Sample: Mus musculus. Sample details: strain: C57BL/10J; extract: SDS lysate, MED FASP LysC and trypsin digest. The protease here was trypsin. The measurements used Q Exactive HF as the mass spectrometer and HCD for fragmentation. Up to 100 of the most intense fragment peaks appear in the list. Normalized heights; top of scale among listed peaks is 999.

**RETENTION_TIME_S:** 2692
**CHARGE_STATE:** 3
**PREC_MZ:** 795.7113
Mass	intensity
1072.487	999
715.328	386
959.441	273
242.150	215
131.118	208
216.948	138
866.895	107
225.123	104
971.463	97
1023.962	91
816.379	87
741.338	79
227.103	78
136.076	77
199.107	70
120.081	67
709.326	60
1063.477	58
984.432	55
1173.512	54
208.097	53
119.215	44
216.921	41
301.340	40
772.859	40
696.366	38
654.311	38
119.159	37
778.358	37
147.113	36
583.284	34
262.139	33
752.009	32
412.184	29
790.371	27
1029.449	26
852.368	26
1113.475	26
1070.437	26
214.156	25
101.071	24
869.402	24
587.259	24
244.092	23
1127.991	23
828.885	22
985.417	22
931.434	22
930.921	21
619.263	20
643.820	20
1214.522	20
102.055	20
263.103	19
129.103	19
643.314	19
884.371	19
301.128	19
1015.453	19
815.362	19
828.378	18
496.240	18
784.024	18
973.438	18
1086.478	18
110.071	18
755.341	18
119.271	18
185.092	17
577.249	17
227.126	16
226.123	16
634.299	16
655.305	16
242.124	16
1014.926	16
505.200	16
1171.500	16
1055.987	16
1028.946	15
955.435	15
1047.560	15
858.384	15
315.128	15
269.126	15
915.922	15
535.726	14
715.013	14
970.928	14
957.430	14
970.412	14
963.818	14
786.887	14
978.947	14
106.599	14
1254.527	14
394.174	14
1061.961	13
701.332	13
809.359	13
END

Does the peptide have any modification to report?
No, none to report.

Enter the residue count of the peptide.
It contains 23 residues.

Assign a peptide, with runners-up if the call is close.
* LQPEGQTSGSSRADGVSVRTYSC, 0.99

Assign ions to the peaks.
b11 1072.487, y21³⁺ 715.328, y19²⁺ 959.441, b2 242.150, y17²⁺ 866.895, b2-NH3 225.123, y9 971.463, y20²⁺ 1023.962, y16²⁺ 816.379, PE internal 227.103, imm. Y 136.076, PE-CO internal 199.107, y21-H2O²⁺ 1063.477, y15²⁺ 772.859, QPEG internal 412.184, a2 214.156, imm. Q 101.071, ADG internal 244.092, y22-NH3²⁺ 1127.991, y18²⁺ 930.921, imm. E 102.055, y20-NH3²⁺ 1015.453, y7 815.362, y10 1086.478, y17-NH3²⁺ 858.384, EGQ internal 315.128